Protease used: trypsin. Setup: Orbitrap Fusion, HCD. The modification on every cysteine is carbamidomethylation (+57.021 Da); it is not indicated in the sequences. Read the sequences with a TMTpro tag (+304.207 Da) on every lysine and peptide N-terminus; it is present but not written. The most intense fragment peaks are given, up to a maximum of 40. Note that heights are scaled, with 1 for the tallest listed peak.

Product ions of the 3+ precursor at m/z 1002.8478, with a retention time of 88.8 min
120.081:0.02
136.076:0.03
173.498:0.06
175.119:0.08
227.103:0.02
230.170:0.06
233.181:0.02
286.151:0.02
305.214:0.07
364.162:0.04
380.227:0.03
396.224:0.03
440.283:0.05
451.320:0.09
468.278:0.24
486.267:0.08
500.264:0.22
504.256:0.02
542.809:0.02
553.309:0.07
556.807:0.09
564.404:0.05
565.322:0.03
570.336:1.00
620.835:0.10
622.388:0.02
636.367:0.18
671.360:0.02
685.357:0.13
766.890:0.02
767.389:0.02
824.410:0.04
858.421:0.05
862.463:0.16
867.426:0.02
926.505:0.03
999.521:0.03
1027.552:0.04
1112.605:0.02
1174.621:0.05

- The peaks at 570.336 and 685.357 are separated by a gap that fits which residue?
  For a gap of 115.021, the match is aspartate (D), with residue mass 115.027.

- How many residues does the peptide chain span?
  A total of 24 residues.

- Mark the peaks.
  175.119 -> y1+, 570.336 -> y5+, 685.357 -> y6+, 926.505 -> y9+, 1027.552 -> y10+, 1174.621 -> y11+, 468.278 -> b1+, 636.367 -> b3+, 862.463 -> b5+, 999.521 -> b6+, 500.264 -> b6++, 1112.605 -> b7+, 556.807 -> b7++, 620.835 -> b8++, 766.890 -> b10++, 867.426 -> b12++, 286.151 -> y2-NH3+, 553.309 -> y5-NH3+, 858.421 -> b12-H2O++, 440.283 -> a1+, 227.103 -> int(PE), 364.162 -> int(PEH), 396.224 -> int(PGLQ), 120.081 -> imm(F), 136.076 -> imm(Y), 305.214 -> whole tag, 767.389 -> b10++ M+1

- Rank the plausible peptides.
  YPAPEHLQEYNSVFTGALDPGLQR (confidence 0.99)

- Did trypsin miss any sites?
  Zero missed sites.

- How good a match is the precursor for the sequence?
  The error is +0.3 ppm, given a calculated m/z of 1002.8475.

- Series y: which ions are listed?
  y1, y5, y6, y9, y10 and y11.